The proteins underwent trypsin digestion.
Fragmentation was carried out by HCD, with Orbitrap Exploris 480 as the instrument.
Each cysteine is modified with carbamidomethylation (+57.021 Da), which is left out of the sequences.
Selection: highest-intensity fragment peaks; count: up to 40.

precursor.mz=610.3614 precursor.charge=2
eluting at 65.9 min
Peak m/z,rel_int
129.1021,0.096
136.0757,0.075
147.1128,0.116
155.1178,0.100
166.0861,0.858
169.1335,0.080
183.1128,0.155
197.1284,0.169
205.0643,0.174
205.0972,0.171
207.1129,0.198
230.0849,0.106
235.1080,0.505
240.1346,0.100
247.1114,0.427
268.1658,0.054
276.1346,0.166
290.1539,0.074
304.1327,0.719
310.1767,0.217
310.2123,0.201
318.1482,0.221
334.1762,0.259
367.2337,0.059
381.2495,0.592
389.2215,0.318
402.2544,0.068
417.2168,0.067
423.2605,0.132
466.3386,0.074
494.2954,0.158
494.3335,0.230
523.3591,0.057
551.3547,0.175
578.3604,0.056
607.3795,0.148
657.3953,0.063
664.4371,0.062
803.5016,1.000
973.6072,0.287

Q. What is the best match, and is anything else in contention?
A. VM(+15.99)GLPVIAIYK
Confidence in the match: 99%

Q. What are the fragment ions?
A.
129.1021,y1-H2O
136.0757,immonium Y
147.1128,y1
169.1335,internal PV-CO
183.1128,b2-CH4SO
197.1284,internal PV
205.0643,internal M(+15.99)G
240.1346,b3-CH4SO
247.1114,b2
268.1658,internal GLP
276.1346,a3
304.1327,b3
310.1767,y2
310.2123,internal LPV
318.1482,internal M(+15.99)GL
367.2337,internal GLPV
381.2495,internal PVIA
389.2215,a4
402.2544,y7++
417.2168,b4
423.2605,y3
494.2954,y4
494.3335,internal PVIAI
578.3604,parent-CH4SO++
607.3795,y5
657.3953,internal PVIAIY
803.5016,y7
973.6072,y9

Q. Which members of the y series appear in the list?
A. y1, y2, y3, y4, y5, y7 and y9.

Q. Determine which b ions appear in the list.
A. b2, b3 and b4.